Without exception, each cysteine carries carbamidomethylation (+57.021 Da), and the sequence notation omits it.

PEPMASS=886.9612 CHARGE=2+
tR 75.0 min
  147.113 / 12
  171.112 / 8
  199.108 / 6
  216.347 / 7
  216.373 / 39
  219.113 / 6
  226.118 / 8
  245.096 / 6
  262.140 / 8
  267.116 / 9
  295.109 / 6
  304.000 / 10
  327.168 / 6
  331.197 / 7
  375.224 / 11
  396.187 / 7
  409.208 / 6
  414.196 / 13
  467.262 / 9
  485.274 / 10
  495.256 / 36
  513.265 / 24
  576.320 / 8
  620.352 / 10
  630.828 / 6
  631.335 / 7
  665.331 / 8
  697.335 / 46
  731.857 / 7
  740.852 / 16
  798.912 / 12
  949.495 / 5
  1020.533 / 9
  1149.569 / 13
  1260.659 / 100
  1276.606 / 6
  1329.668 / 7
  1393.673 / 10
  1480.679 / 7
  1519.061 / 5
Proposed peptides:
  TPAGSVPGTSFLGSEPIR (60%)
Measured neutral mass: 1771.908 Da
Peak assignments:
- 1260.659: y12
- 495.256: b6-H2O
- 513.265: b6
- 414.196: b5
- 485.274: a6
- 171.112: a2
- 226.118: int. PAG
- 396.187: b5-H2O
- 631.335: y12^2 M+1
- 199.108: b2
- 630.828: y12^2
- 327.168: b4

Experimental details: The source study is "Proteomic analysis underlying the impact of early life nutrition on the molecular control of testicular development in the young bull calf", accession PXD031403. Source species: Bos taurus. The protease here was trypsin. Instrument used: Q Exactive. Fragmentation used: HCD.